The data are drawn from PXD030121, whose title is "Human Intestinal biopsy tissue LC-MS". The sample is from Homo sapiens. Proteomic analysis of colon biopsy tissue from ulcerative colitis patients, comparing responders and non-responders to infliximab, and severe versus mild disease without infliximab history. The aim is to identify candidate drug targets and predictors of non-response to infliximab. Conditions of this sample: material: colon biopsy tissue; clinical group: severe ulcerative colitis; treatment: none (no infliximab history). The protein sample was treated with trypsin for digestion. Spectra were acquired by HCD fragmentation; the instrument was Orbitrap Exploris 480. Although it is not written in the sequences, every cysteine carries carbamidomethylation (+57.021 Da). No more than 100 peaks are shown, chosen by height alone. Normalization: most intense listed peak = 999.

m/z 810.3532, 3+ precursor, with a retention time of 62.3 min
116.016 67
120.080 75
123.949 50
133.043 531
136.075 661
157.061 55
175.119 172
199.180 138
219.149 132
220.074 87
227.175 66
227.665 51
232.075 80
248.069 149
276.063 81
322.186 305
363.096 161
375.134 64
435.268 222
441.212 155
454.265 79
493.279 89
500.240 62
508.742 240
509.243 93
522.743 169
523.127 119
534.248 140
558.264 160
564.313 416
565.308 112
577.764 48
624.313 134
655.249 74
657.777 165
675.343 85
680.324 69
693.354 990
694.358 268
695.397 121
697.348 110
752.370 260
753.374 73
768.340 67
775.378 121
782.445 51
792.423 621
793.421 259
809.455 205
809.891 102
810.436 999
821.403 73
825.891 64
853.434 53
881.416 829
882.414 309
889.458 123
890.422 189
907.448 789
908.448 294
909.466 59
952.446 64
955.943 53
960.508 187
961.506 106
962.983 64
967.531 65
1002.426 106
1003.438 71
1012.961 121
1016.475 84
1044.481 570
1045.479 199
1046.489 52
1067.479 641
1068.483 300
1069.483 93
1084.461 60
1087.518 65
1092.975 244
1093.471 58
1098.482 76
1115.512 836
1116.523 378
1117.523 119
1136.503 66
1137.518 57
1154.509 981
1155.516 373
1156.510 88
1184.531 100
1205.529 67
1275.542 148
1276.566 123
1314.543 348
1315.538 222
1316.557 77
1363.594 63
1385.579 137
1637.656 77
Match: LIEHMQEYACSCDVEEIFR
Conf.: 99%
Mods: only the fixed ones
Calculated monoisotopic mass: 2428.0498 Da
Mass error: -4.9 ppm
Share of listed intensity explained: 75%
Cleavages seen: 16 of 18
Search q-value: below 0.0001
Protein match: Caspase-1 (CASP1, P29466)
Protein's organism: Homo sapiens
Precursor neutral mass: 2428.038 Da
Residues the ladder does not order: E3-H4
Explained peaks:
y1	175.119
y2	322.186
y3	435.268
y4	564.313
y5	693.354
y6	792.423
y7	907.448
y8	1067.479
y8++	534.248
y9	1154.509
y9++	577.764
y10	1314.543
y10++	657.777
y11	1385.579
b2	227.175
b4	493.279
b5	624.313
b6	752.370
b7	881.416
b7++	441.212
b8	1044.481
b8++	522.743
b9	1115.512
b9++	558.264
b10	1275.542
b13	1637.656
y5-H2O	675.343
y7-NH3	890.422
y9-H2O	1136.503
b9-NH3	1098.482
a2	199.180
a9	1087.518
int. CS-CO	220.074
int. AC	232.075
int. CS	248.069
int. CD	276.063
int. SCD	363.096
int. CDV	375.134
int. CSCD	523.127
imm F	120.080
imm C(cam)	133.043
imm Y	136.075
y5 iso1	694.358
b6 iso1	753.374
y6 iso1	793.421
b7 iso1	882.414
y7 iso1	908.448
b8 iso1	1045.479
b8 iso2	1046.489
y8 iso1	1068.483
y8 iso2	1069.483
b9 iso1	1116.523
b9 iso2	1117.523
y9 iso1	1155.516
y9 iso2	1156.510
y10 iso1	1315.538